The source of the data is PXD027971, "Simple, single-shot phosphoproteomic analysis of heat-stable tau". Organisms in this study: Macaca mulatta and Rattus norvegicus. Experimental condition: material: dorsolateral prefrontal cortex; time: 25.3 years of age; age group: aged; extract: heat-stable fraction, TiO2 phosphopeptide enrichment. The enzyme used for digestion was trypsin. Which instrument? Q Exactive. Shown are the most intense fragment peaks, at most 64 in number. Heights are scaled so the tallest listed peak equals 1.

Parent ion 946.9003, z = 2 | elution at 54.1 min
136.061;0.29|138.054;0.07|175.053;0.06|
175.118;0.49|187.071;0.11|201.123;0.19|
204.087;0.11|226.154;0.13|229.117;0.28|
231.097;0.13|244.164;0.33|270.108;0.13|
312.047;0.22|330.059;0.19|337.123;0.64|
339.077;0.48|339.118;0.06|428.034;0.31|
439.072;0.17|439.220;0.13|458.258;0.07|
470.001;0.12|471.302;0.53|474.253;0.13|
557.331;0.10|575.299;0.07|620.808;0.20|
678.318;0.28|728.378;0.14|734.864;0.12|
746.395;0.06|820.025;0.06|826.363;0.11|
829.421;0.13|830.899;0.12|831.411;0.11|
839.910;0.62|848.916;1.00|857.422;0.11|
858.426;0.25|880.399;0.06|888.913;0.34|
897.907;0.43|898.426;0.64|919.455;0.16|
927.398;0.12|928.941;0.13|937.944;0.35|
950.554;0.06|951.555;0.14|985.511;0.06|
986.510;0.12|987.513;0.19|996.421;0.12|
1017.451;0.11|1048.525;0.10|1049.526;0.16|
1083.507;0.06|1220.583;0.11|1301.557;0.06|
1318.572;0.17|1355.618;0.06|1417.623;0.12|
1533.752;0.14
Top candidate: EVIDAS[Phospho]DKEGMS[Phospho]PAKR
Assignment confidence: 90%
Elemental formula: C71H123N21O33P2S
Theoretical neutral mass: 1891.7788 Da
Precursor mass error: +3.8 ppm
Share of listed intensity explained: 19%
Bond coverage: 5 of 15
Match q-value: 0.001
What each peak is: y1 +R = 175.12 | y4 +PAK = 471.30 | y7 +GMS[Phospho] = 826.36 | y9 +KE = 1083.51 | b2 +EV = 229.12 | y7-H3PO4 = 728.38 | y8-H3PO4 = 857.42 | b4-H2O = 439.22 | a2 = 201.12 | precursor-H3PO4²⁺ = 897.91